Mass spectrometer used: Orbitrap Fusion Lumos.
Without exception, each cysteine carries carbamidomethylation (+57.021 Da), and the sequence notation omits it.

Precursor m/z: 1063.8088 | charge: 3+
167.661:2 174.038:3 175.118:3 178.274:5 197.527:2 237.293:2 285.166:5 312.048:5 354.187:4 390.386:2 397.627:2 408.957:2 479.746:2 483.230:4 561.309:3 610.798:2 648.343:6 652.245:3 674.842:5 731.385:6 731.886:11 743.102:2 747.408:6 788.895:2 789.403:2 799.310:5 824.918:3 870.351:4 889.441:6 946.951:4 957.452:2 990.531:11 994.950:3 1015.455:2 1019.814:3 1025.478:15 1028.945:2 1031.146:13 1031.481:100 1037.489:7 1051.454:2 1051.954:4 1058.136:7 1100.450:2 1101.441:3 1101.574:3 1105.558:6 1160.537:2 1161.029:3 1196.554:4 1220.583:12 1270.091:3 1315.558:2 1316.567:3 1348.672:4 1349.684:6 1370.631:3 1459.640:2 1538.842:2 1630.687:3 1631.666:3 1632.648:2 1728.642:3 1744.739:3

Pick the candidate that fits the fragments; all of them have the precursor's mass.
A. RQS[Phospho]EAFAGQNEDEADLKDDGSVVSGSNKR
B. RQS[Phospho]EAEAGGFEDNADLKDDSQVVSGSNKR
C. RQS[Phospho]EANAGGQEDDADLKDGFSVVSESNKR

The answer is RQS[Phospho]EAFAGQNEDEADLKDDGSVVSGSNKR, option A.

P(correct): 99%
Matched peaks: y1 (175.12) | y5 (561.31) | y6 (648.34) | y7 (747.41) | y10 (990.53) | y11 (1105.56) | y12 (1220.58) | y12^2+ (610.80) | y13 (1348.67) | y13^2+ (674.84) | y14^2+ (731.39) | y15^2+ (788.90) | y22^2+ (1160.54) | b2 (285.17) | b5 (652.25) | b6 (799.31) | b7 (870.35) | b15 (1728.64) | b19^2+ (1100.45) | b3-H3PO4 (354.19) | b4-H3PO4 (483.23) | b9-H3PO4 (957.45) | b12-H3PO4 (1315.56) | b15-H3PO4 (1630.69) | b19-H3PO4^2+ (1051.45) | parent-H3PO4^3+ (1031.15) | parent-NH3^3+ (1058.14) | y15^2+ 13C (789.40) | b19-H3PO4^2+ 13C (1051.95) | y22^2+ 13C (1161.03) | b12-H3PO4 13C (1316.57) | y13 13C (1349.68) | b15-H3PO4 13C (1631.67) | b15-H3PO4 13C2 (1632.65)